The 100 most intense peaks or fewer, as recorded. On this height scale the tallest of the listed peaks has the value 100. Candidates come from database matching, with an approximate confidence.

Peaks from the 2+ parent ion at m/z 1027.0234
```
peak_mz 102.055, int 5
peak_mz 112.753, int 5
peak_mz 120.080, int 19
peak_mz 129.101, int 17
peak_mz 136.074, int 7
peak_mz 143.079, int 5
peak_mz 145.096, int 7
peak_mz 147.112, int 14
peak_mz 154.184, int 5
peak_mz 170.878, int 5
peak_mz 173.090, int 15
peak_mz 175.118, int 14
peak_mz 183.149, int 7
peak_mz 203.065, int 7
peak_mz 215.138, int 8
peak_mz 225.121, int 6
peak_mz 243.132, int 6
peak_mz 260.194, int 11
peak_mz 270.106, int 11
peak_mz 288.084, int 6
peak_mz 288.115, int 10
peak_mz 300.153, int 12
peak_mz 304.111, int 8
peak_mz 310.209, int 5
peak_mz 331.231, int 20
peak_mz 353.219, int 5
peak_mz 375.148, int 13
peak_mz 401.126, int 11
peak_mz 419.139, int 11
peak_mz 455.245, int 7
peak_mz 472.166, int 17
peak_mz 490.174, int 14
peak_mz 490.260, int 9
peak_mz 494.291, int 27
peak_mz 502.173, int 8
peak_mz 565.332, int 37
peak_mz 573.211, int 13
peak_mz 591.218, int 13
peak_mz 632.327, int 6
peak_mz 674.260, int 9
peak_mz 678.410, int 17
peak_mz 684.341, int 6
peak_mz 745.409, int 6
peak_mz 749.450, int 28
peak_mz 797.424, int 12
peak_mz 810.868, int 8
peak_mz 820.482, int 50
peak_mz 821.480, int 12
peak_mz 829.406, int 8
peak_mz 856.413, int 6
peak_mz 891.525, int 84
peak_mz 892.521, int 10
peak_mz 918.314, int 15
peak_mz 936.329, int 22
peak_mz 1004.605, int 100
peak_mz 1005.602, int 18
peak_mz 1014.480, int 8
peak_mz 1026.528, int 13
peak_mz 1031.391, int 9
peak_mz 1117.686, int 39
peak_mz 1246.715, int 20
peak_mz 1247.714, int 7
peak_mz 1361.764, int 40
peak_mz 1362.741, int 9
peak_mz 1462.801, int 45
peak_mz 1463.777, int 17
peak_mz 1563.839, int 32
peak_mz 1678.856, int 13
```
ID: ATDSDTTDEILAAAIAYALK, secure
Elemental formula: C89H145N21O34; Precursor neutral mass: 2052.032 Da; Residues whose order the peaks leave open: A1-T2
Ions assigned:
  147.112 y_1
  260.194 y_2
  331.231 y_3
  494.291 y_4
  565.332 y_5
  678.410 y_6
  749.450 y_7
  820.482 y_8
  891.525 y_9
  1004.605 y_10
  1117.686 y_11
  1246.715 y_12
  1361.764 y_13
  1462.801 y_14
  1563.839 y_15
  1678.856 y_16
  173.090 b_2
  288.115 b_3
  375.148 b_4
  490.174 b_5
  591.218 b_6
  936.329 b_9
  129.101 y_1-H2O
  270.106 b_3-H2O
  472.166 b_5-H2O
  573.211 b_6-H2O
  674.260 b_7-H2O
  918.314 b_9-H2O
  1031.391 b_10-H2O
  145.096 a_2
  143.079 int. AA
  203.065 int. DS
  215.138 int. EI-CO
  225.121 int. EI-H2O
  243.132 int. EI
  304.111 int. TDS
  419.139 int. TDSD
  102.055 imm E
  136.074 imm Y
  821.480 y_8 iso1
  892.521 y_9 iso1
  1005.602 y_10 iso1
  1247.714 y_12 iso1

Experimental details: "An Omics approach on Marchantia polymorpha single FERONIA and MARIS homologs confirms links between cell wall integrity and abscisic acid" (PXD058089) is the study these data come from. Source organism: Marchantia polymorpha. Conditions of this sample: run type: fraction series; material: thallus with rhizoids; pooled conditions: Tak-1, Tak-2, Mpfer-1, Mpmri-1; extract: strong cation exchange fractionation; fraction: SCX fraction 8. The protease used was trypsin. Run on Q Exactive Plus, fragmented with HCD.